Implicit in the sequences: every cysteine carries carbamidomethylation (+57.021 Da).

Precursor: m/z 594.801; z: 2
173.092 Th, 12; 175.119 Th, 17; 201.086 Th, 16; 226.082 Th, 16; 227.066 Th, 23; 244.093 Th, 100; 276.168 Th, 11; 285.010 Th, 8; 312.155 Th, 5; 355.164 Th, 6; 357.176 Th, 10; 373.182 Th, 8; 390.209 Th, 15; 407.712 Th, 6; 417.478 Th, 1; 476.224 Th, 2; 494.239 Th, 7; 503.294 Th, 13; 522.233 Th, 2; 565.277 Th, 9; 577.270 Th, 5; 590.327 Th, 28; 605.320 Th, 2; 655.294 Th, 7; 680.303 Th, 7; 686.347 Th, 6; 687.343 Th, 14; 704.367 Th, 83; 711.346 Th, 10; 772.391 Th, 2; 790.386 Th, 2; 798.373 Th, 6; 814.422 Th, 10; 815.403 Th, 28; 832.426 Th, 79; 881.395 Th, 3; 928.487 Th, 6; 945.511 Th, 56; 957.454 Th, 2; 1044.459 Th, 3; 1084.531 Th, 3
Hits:
* DQLQNSLNTR (near certain, 99%)
Modified residues: none
Chemical formula: C47H81N17O19
Calculated mass: 1187.5895 Da
Intensity explained: 81%
Bonds covered: 8 of 9
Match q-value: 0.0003
Measured neutral mass: 1187.587 Da
Order not shown by the fragments: D1-Q2
Fragment ions: 175.119 is y1, 226.082 is b2-H2O, 227.066 is b2-NH3, 244.093 is b2, 276.168 is y2, 357.176 is b3, 373.182 is y3-NH3, 390.209 is y3, 407.712 is y7-H2O^2+, 503.294 is y4, 590.327 is y5, 687.343 is y6-NH3, 704.367 is y6, 814.422 is y7-H2O, 815.403 is y7-NH3, 832.426 is y7, 928.487 is y8-NH3, 945.511 is y8

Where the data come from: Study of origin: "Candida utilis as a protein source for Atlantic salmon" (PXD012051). This one is from Salmo salar. Experimental condition: material: blood plasma. Proteolytic enzyme: trypsin. Spectrometer: Q Exactive.